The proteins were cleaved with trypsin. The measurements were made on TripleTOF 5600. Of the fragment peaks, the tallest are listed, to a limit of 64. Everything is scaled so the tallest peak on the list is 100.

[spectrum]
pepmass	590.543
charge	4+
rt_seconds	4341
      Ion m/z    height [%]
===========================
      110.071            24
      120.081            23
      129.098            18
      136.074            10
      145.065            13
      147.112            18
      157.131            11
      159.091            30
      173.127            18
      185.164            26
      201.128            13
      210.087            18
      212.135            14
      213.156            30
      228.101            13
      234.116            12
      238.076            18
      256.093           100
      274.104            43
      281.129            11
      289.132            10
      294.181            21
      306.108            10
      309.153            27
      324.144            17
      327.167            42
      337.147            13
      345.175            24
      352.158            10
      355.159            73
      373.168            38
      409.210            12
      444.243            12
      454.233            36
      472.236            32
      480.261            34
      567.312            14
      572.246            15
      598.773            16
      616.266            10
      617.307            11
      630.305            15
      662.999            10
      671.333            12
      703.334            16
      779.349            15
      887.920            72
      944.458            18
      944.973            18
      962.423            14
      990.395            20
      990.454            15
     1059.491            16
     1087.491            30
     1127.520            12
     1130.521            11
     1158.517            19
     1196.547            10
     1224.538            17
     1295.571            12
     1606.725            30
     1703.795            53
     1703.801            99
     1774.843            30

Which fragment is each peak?
147.112 is y1 +K, 294.181 is y2 +F, 480.261 is y3 +W, 703.334 is y10^2+, 1606.725 is y12 +SN, 1703.795 is y13 +P, 1774.843 is y14 +A, 887.920 is y14^2+, 944.458 is y15^2+ +L, 662.999 is y16^3+ +V, 274.104 is b3 +N[Deamidated]GT, 373.168 is b4 +V, 472.236 is b5 +V, 256.093 is b3-18, 355.159 is b4-18, 454.233 is b5-18, 567.312 is b6-18, 345.175 is a4, 444.243 is a5, 324.144 is internal-HW, 110.071 is immonium H, 120.081 is immonium F, 136.074 is immonium Y, 159.091 is immonium W

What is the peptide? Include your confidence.
1. N[Deamidated]GTVVLAPSNPRDEYQHWFK (0.98)

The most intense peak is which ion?
The ion at m/z 256.093 is b3-18, corresponding to the first 3 residues (NGT), charge 1+ after loss of water.

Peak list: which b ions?
b3, b4 and b5.